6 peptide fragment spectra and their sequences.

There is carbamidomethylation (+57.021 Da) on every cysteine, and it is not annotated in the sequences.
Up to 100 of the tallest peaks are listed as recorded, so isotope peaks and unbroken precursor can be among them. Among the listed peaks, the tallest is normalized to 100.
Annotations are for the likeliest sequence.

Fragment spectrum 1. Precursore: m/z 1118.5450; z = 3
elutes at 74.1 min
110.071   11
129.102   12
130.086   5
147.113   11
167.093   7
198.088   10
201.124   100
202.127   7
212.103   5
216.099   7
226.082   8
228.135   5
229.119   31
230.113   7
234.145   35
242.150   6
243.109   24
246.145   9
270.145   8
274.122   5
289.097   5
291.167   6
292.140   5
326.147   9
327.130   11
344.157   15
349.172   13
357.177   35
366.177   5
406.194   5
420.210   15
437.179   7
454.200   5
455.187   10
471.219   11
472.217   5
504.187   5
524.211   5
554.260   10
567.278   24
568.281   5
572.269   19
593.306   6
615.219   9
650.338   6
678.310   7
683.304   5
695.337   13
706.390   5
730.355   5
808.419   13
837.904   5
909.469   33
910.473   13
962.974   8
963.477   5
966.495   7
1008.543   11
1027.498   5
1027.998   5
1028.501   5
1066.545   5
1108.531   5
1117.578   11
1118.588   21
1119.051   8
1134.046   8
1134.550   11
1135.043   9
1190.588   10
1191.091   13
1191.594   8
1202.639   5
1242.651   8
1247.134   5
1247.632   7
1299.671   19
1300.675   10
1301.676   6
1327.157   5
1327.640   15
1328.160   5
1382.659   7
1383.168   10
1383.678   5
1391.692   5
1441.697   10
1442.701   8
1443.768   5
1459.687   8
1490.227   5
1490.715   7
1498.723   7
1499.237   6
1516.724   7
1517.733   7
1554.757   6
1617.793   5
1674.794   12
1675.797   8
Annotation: 291.167: y3 | 406.194: y4 | 966.495: y9 | 1299.671: y12 | 650.338: y12++ | 1459.687: y13 | 730.355: y13++ | 1516.724: y14 | 1674.794: y16 | 837.904: y16++ | 962.974: y18++ | 1027.498: y19++ | 1134.046: y21++ | 1190.588: y22++ | 1247.134: y23++ | 1327.157: y24++ | 1441.697: y26++ | 1498.723: y27++ | 229.119: b2 | 357.177: b3 | 471.219: b4 | 572.269: b5 | 230.113: y5-H2O++ | 593.306: y11-NH3++ | 1382.659: y25-NH3++ | 1490.227: y27-NH3++ | 454.200: b4-NH3 | 554.260: b5-H2O | 683.304: b6-NH3 | 201.124: a2 | 198.088: internal-NT-H2O | 216.099: internal-NT | 228.135: internal-LN | 242.150: internal-IQ | 243.109: internal-QN | 274.122: internal-CL | 289.097: internal-QC | 326.147: internal-QNT-H2O | 344.157: internal-QNT | 366.177: internal-VEH | 472.217: internal-QNTQ | 504.187: internal-NTQC | 110.071: imm(H) | 202.127: a2 isotope | 963.477: y18++ isotope | 1027.998: y19++ isotope | 1028.501: y19++ 2nd isotope | 1134.550: y21++ isotope | 1135.043: y21++ 2nd isotope | 1191.091: y22++ isotope | 1191.594: y22++ 2nd isotope | 1247.632: y23++ isotope | 1300.675: y12 isotope | 1301.676: y12 2nd isotope | 1383.168: y25-NH3++ isotope | 1383.678: y25-NH3++ 2nd isotope | 1499.237: y27++ isotope | 1517.733: y14 isotope | 1675.797: y16 isotope
Proposed sequence: DIQNTQCLLNVEHLSAGCPHVTLQFADSKG at M+1
Match confidence: 90%
Mods: only the fixed ones; Theoretical neutral mass: 3351.5976 Da; Order taken from the database: D1-I2, N10-V11, H13-L14, S15-A16, P19-V21, T22-A26, S28-G30

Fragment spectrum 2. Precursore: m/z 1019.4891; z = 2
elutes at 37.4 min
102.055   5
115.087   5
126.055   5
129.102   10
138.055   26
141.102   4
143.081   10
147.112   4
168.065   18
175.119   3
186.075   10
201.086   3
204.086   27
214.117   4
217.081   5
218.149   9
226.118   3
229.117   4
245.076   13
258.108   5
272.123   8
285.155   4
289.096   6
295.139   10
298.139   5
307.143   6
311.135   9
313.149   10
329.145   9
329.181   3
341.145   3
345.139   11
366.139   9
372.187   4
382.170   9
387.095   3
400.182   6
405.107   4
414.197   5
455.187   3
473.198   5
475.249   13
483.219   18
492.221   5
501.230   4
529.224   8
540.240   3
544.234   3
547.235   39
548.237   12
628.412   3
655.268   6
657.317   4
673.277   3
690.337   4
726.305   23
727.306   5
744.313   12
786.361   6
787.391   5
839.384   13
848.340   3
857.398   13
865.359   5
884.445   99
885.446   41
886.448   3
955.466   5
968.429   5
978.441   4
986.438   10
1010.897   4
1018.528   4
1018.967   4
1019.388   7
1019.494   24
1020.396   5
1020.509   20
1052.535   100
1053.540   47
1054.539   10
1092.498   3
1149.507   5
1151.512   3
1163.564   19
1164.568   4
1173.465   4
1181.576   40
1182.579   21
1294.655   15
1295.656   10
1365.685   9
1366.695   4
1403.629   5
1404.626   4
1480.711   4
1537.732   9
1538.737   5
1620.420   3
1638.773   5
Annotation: 147.112: y1 | 218.149: y2 | 475.249: y5 | 690.337: y7 | 787.391: y8 | 884.445: y9 | 1052.535: y11 | 1181.576: y12 | 1294.655: y13 | 1365.685: y14 | 1480.711: y15 | 1537.732: y16 | 201.086: b2 | 272.123: b3 | 329.145: b4 | 400.182: b5 | 501.230: b6 | 673.277: b8 | 744.313: b9 | 857.398: b10 | 986.438: b11 | 129.102: y1-H2O | 329.181: y3-H2O | 1163.564: y12-H2O | 311.135: b4-H2O | 382.170: b5-H2O | 483.219: b6-H2O | 540.240: b7-H2O | 655.268: b8-H2O | 726.305: b9-H2O | 839.384: b10-H2O | 968.429: b11-H2O | 102.055: a1 | 372.187: a5 | 115.087: internal-AA-CO | 143.081: internal-AA | 258.108: internal-GAE | 295.139: internal-PSQ-H2O | 298.139: internal-EPA | 313.149: internal-PSQ | 345.139: internal-ATGD | 727.306: b9-H2O isotope | 885.446: y9 isotope | 886.448: y9 2nd isotope | 1053.540: y11 isotope | 1054.539: y11 2nd isotope | 1164.568: y12-H2O isotope | 1182.579: y12 isotope | 1295.656: y13 isotope | 1366.695: y14 isotope | 1538.737: y16 isotope
Proposed sequence: EAAGATGDAIEPAPPSQGAEAK
Match confidence: 99%
Mods: none; Theoretical neutral mass: 2036.9651 Da; Order taken from the database: E1-A2, P12-A13, S16-Q17, G18-E20

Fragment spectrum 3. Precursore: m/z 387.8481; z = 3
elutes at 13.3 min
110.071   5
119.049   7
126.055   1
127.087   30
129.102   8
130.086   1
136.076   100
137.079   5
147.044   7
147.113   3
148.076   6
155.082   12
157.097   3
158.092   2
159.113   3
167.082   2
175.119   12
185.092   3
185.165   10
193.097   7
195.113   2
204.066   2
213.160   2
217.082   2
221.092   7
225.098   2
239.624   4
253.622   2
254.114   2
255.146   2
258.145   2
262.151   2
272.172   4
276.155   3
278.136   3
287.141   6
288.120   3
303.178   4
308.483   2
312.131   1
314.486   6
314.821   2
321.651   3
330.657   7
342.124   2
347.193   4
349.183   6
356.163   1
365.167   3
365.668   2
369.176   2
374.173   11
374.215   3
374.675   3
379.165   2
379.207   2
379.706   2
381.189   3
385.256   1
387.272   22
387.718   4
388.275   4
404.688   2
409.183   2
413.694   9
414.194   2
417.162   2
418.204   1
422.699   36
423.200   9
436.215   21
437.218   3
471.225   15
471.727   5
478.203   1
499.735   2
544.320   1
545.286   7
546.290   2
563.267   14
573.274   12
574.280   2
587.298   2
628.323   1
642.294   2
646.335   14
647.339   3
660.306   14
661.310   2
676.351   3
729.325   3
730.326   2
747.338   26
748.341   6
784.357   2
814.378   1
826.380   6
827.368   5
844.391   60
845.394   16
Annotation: 175.119: y1 | 262.151: y2 | 349.183: y3 | 436.215: y4 | 573.274: y5 | 287.141: y5++ | 660.306: y6 | 330.657: y6++ | 747.338: y7 | 374.173: y7++ | 844.391: y8 | 422.699: y8++ | 471.225: y9++ | 314.486: y9+++ | 499.735: y10++ | 221.092: b2 | 158.092: y1-NH3 | 418.204: y4-H2O | 278.136: y5-H2O++ | 642.294: y6-H2O | 321.651: y6-H2O++ | 729.325: y7-H2O | 365.167: y7-H2O++ | 826.380: y8-H2O | 827.368: y8-NH3 | 413.694: y8-H2O++ | 193.097: a2 | 127.087: internal-GP-CO | 155.082: internal-GP | 157.097: internal-PS-CO | 167.082: internal-PS-H2O | 185.092: internal-PS | 195.113: internal-PP | 225.098: internal-SH | 312.131: internal-SSH | 369.176: internal-PPSS | 409.183: internal-PSSH | 110.071: imm(H) | 136.076: imm(Y) | 137.079: imm(Y) isotope | 314.821: y9+++ isotope | 365.668: y7-H2O++ isotope | 374.675: y7++ isotope | 414.194: y8-H2O++ isotope | 423.200: y8++ isotope | 437.218: y4 isotope | 471.727: y9++ isotope | 574.280: y5 isotope | 661.310: y6 isotope | 730.326: y7-H2O isotope | 748.341: y7 isotope | 845.394: y8 isotope
Proposed sequence: YGPPSSHSSSR
Match confidence: 99%
Mods: none; Theoretical neutral mass: 1160.5210 Da; Order taken from the database: none

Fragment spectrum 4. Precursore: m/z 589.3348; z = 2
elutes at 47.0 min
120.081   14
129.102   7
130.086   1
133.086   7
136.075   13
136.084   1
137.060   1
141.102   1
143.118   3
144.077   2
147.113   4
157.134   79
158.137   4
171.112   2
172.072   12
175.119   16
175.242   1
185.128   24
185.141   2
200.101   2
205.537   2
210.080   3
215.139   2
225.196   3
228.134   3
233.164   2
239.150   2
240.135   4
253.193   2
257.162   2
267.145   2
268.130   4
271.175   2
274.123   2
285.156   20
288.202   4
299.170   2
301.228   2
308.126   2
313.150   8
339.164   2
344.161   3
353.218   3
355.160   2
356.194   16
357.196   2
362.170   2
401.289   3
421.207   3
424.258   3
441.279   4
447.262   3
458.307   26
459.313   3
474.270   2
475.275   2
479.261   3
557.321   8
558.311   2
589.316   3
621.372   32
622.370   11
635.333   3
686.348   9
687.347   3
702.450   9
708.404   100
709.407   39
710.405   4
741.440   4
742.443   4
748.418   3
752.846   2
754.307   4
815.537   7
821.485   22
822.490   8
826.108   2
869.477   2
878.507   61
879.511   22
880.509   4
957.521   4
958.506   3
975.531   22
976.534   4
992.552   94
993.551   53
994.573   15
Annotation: 175.119: y1 | 288.202: y2 | 401.289: y3 | 458.307: y4 | 621.372: y5 | 708.404: y6 | 821.485: y7 | 878.507: y8 | 992.552: y9 | 185.128: b2 | 299.170: b3 | 356.194: b4 | 441.279: y4-NH3 | 975.531: y9-NH3 | 339.164: b4-NH3 | 157.134: a2 | 271.175: a3 | 143.118: internal-GL-CO | 144.077: internal-NG-CO | 171.112: internal-GL | 172.072: internal-NG | 228.134: internal-IN | 285.156: internal-ING | 308.126: internal-SYG | 421.207: internal-GLSY | 447.262: internal-YGLL | 136.075: imm(Y) | 158.137: a2 isotope | 357.196: b4 isotope | 459.313: y4 isotope | 622.370: y5 isotope | 709.407: y6 isotope | 710.405: y6 2nd isotope | 822.490: y7 isotope | 879.511: y8 isotope | 880.509: y8 2nd isotope | 976.534: y9-NH3 isotope | 993.551: y9 isotope
Proposed sequence: AINGLSYGLLR at M+1
Match confidence: 90%
Mods: none; Theoretical neutral mass: 1175.6663 Da; Order taken from the database: A1-I2

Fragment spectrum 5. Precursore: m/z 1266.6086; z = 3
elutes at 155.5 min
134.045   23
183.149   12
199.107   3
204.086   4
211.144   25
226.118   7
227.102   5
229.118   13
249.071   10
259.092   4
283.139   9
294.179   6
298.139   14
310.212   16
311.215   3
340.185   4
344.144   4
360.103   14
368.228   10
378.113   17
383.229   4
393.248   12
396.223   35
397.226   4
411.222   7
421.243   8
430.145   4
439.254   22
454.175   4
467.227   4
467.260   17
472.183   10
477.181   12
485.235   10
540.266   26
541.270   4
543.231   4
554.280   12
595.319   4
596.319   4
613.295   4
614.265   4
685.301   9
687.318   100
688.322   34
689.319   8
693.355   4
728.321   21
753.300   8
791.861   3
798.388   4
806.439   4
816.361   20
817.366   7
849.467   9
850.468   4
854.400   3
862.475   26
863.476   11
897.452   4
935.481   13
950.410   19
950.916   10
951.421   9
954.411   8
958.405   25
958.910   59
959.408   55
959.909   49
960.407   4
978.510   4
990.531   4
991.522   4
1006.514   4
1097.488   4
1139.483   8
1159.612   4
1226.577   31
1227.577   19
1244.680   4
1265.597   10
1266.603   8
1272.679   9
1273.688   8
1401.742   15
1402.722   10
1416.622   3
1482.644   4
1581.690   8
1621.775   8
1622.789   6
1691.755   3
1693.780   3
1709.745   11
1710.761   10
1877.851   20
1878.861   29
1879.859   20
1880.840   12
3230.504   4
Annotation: 134.045: y1 | 249.071: y2 | 378.113: y3 | 477.181: y4 | 687.318: y6 | 816.361: y7 | 1226.577: y11 | 1621.775: y15 | 485.235: b6 | 613.295: b7 | 728.321: b8 | 954.411: b10 | 1139.483: b12 | 1482.644: b15 | 1581.690: b16 | 1709.745: b18 | 360.103: y3-H2O | 467.227: b6-H2O | 1691.755: b18-H2O | 226.118: internal-GAP | 283.139: internal-PQG | 298.139: internal-PEA | 310.212: internal-PLV | 340.185: internal-LPE | 344.144: internal-VED | 396.223: internal-PGLQ | 411.222: internal-LPEA | 439.254: internal-EPLV | 467.260: internal-PGLQA | 540.266: internal-PEAIE | 554.280: internal-PLVED | 311.215: internal-PLV isotope | 397.226: internal-PGLQ isotope | 541.270: internal-PEAIE isotope | 688.322: y6 isotope | 689.319: y6 2nd isotope | 817.366: y7 isotope | 1227.577: y11 isotope | 1622.789: y15 isotope | 1710.761: b18 isotope
Proposed sequence: GGAEGLQDPEGQSQQVGAPGLQAPQGLPEAIEPLVEDD at M+1
Match confidence: 85%
Mods: none; Theoretical neutral mass: 3795.8075 Da; Order taken from the database: G1-L6, P9-E10, G11-Q12, S13-Q15, G17-A18, P19-A23, P24-L27, P28-I31, P33-L34

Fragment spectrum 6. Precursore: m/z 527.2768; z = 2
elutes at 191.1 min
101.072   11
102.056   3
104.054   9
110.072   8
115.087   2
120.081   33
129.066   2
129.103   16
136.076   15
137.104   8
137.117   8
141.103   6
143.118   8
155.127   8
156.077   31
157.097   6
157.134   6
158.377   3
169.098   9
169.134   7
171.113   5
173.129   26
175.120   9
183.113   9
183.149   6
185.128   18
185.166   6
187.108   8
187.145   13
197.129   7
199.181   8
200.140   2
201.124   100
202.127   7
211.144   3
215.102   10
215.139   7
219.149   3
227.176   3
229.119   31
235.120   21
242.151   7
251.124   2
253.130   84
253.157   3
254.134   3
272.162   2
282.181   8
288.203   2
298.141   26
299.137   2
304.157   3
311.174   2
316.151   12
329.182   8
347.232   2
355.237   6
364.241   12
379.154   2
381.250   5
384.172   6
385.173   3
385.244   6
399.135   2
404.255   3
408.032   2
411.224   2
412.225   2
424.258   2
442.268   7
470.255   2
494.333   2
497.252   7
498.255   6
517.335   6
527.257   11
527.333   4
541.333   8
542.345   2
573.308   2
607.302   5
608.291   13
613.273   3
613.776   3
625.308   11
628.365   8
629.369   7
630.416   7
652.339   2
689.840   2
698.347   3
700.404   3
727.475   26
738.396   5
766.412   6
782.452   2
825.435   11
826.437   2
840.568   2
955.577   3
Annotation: 156.077: y1 | 253.130: y2 | 384.172: y3 | 497.252: y4 | 625.308: y5 | 738.396: y6 | 825.435: y7 | 229.119: b2 | 316.151: b3 | 235.120: y2-H2O | 608.291: y5-NH3 | 298.141: b3-H2O | 411.224: b4-H2O | 201.124: a2 | 242.151: internal-LQ | 311.174: internal-SLQ-H2O | 329.182: internal-SLQ | 355.237: internal-LQL | 442.268: internal-LSLQ | 101.072: imm(Q) | 104.054: imm(M) | 110.072: imm(H) | 202.127: a2 isotope | 254.134: y2 isotope | 385.173: y3 isotope | 826.437: y7 isotope
Proposed sequence: DLSLQLMPH
Match confidence: 99%
Mods: none; Theoretical neutral mass: 1052.5325 Da; Order taken from the database: D1-L2

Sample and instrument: Sample organism: Homo sapiens. Fragmentation: HCD.